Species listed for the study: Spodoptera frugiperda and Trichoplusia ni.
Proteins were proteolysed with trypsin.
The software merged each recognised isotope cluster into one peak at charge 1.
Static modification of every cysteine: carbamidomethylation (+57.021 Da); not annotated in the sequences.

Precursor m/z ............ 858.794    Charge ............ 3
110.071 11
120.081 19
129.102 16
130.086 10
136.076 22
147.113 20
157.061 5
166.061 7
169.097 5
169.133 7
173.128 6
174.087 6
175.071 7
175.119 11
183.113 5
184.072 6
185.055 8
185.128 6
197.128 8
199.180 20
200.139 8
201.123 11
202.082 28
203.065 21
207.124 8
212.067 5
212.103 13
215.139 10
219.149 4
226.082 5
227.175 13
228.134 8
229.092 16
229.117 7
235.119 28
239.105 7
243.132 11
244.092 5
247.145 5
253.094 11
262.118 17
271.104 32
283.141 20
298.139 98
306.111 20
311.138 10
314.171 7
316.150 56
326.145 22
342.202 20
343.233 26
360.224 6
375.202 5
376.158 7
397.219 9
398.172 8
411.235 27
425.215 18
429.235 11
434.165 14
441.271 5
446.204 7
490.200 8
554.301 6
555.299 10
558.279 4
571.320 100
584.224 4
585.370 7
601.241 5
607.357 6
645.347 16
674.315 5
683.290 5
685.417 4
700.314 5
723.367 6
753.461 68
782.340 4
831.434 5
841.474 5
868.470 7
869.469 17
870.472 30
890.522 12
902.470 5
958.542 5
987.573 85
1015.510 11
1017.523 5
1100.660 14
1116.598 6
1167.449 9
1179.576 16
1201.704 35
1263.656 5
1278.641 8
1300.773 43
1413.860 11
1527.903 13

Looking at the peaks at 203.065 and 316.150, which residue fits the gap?
It works out to 113.085, which fits leucine or isoleucine (L/I) (residue mass 113.084).

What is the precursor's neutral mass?
Neutral mass: 2573.360 Da; formula: (m/z − 1.00728) × 3.

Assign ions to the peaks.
[(147.11, "y1 +K"), (343.23, "y3 +PV"), (585.37, "y6 +GGK"), (753.46, "y8 +PA"), (890.52, "y9 +H"), (987.57, "y10 +P"), (1100.66, "y11 +L"), (1201.70, "y12 +T"), (1300.77, "y13 +V"), (1413.86, "y14 +I"), (1527.90, "y15 +N"), (203.07, "b2 +DS"), (316.15, "b3 +L"), (429.24, "b4 +L"), (558.28, "b5 +E"), (129.10, "y1-H2O"), (130.09, "y1-NH3"), (185.06, "b2-H2O"), (298.14, "b3-H2O"), (1015.51, "b19-NH3(2+)"), (175.07, "a2"), (283.14, "int(PAGG)"), (375.20, "int(FNI)"), (376.16, "int(NNF)"), (411.24, "int(PAGGK)"), (110.07, "immonium H"), (120.08, "immonium F")]

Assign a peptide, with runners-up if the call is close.
1. DSLLENNNFNIVTLPHPAGGKPVK [0.99]